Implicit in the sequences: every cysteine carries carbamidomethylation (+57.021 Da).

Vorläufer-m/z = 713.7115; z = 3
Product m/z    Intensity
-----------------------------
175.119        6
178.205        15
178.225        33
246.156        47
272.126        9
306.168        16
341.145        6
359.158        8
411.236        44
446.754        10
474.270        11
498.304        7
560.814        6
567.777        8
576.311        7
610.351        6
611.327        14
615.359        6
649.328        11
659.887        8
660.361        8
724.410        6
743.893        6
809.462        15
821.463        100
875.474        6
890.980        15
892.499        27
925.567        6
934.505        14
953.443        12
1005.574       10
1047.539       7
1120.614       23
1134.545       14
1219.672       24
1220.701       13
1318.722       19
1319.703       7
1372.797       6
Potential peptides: {"AAESYGK(gg)VVDLAPLHLDAR": "high"}
Mods: a diglycine remnant of ubiquitin on K7
Share of listed intensity explained: 76%
Bonds covered: 14 of 18
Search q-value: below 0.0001
Source protein: General transcription factor 3C polypeptide 3 (GTF3C3, Q9Y5Q9)
Location: 475-493
Protein's organism: Homo sapiens
Precursor neutral mass: 2138.113 Da
Order taken from the database: A1-E3, G6-K7, L16-D17
Peaks accounted for: y1 at 175.119, y2 at 246.156, b3 at 272.126, y5^2 at 306.168, b4-H2O at 341.145, b4 at 359.158, y7^2 at 411.236, y8^2 at 446.754, y4 at 474.270, int GK(gg)VV at 498.304, y10^2 at 560.814, b10^2 at 567.777, int PLHLD at 576.311, y11^2 at 610.351, y5 at 611.327, y12^2 at 659.887, y6 at 724.410, y14^2 at 809.462, y7 at 821.463, y8-NH3 at 875.474, y15^2 at 890.980, y8 at 892.499, y16^2 at 934.505, y9 at 1005.574, y10 at 1120.614, b10 at 1134.545, y11 at 1219.672

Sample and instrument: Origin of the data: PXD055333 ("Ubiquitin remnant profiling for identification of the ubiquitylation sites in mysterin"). The sample was sourced from Homo sapiens. The sample: strain: HEK293T; material: cells; genotype: mysterin RING finger mutant (H4014N) overexpression; extract: K-ε-GG ubiquitin remnant peptide enrichment. Proteins were digested with trypsin. Instrument: Orbitrap Fusion Lumos; fragmentation: HCD.